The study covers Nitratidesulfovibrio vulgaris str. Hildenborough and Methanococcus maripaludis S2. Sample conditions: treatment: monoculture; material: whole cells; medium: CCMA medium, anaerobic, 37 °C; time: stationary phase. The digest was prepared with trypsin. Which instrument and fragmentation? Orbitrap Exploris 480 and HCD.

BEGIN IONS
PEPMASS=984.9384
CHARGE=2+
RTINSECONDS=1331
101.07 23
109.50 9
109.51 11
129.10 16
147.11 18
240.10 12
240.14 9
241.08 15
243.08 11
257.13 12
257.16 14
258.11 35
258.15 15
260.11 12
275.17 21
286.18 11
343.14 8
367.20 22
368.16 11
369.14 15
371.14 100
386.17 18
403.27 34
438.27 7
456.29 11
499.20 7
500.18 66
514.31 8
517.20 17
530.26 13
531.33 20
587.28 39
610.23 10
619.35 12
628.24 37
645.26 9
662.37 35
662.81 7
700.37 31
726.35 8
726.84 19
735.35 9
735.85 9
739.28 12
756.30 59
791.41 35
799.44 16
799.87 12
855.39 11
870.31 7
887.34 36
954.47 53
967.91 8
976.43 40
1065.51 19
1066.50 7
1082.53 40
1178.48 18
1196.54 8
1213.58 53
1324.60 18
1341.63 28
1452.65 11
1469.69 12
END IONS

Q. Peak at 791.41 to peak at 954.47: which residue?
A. A residue mass of 163.06, that of tyrosine (Y), matches the observed gap of 163.06.

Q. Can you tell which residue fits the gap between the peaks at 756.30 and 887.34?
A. Observed difference: 131.04. Matching residue: methionine (M). Residue mass: 131.04.

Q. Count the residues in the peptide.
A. It has 15 residues.

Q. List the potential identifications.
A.
1. [Gln->pyro-Glu]-QMQEQQMQYEMQKQK (firm, 99%)

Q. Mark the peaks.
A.
371.14,b3
500.18,b4
756.30,b6
954.47,y7
1213.58,y9
1082.53,y8
976.43,prec-NH3²⁺
628.24,b5
887.34,b7
258.11,internal-QE
662.37,y5
791.41,y6
403.27,y3
1341.63,y10
101.07,imm(Q)
275.17,y2
531.33,y4
1065.51,y8-NH3
726.84,y11-NH3²⁺
386.17,internal-QEQ
1324.60,y10-NH3
147.11,y1
517.20,internal-MQEQ
129.10,y1-H2O
258.15,y2-NH3
257.16,y2-H2O
260.11,internal-MQ
257.13,internal-QQ
739.28,b6-NH3
240.10,internal-QE-H2O
1469.69,y11
799.87,y12²⁺
243.08,b2
368.16,internal-QEQ-H2O
855.39,y13-NH3²⁺
610.23,b5-H2O
735.85,y11²⁺ iso1
735.35,y11²⁺
1196.54,y9-NH3
726.35,y11-H2O²⁺
343.14,a3
662.81,y10-NH3²⁺
870.31,b7-NH3

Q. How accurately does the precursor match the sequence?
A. Computed m/z 984.9343, giving +4.2 ppm error.

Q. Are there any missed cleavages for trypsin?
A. Total missed: 1 (after K13).

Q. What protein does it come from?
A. DNA-binding protein MMP0157 (MMP0157, Q6M0W1, Methanococcus maripaludis), residues 32 to 46.

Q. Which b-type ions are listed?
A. b2, b3, b4, b5, b6 and b7.